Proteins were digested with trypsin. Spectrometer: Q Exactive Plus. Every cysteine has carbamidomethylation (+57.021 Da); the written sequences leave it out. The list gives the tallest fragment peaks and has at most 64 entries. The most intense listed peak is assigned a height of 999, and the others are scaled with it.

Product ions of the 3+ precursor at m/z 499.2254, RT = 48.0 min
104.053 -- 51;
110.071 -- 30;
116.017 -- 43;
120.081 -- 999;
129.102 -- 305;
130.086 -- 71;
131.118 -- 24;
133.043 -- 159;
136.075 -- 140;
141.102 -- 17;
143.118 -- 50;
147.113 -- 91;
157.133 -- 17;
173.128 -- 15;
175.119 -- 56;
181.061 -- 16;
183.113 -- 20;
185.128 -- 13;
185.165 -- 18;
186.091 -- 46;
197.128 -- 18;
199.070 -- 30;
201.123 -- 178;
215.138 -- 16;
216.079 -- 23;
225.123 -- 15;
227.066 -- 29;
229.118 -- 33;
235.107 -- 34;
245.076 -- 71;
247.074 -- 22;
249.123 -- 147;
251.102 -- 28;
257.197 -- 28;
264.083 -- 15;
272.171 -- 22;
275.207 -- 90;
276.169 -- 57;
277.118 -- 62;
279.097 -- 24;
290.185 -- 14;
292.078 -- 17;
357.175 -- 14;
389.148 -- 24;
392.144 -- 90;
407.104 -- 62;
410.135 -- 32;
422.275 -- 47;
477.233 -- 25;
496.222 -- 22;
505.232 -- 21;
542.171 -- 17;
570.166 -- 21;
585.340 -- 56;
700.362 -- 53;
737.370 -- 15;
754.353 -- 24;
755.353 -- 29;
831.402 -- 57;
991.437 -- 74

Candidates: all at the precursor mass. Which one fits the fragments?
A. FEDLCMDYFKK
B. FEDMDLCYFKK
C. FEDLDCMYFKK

A fits best.

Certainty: 99%
Explained peaks:
- imm(M), 104.053
- imm(F), 120.081
- y(1)-18, 129.102
- y(1)-17, 130.086
- imm(C(cam)), 133.043
- imm(Y), 136.075
- y(1), 147.113
- int(DL-28), 201.123
- int(ED-18), 227.066
- int(DL), 229.118
- int(ED), 245.076
- int(MD), 247.074
- a(2), 249.123
- int(DY-28), 251.102
- y(2)-18, 257.197
- int(CM-28), 264.083
- y(2), 275.207
- int(FK), 276.169
- b(2), 277.118
- int(DY), 279.097
- int(CM), 292.078
- int(DLC), 389.148
- b(3), 392.144
- int(CMD), 407.104
- int(MDY), 410.135
- y(3), 422.275
- a(4), 477.233
- y(7)^2+, 496.222
- b(4), 505.232
- int(CMDY), 570.166
- y(4), 585.340
- y(5), 700.362
- y(6), 831.402
- y(7), 991.437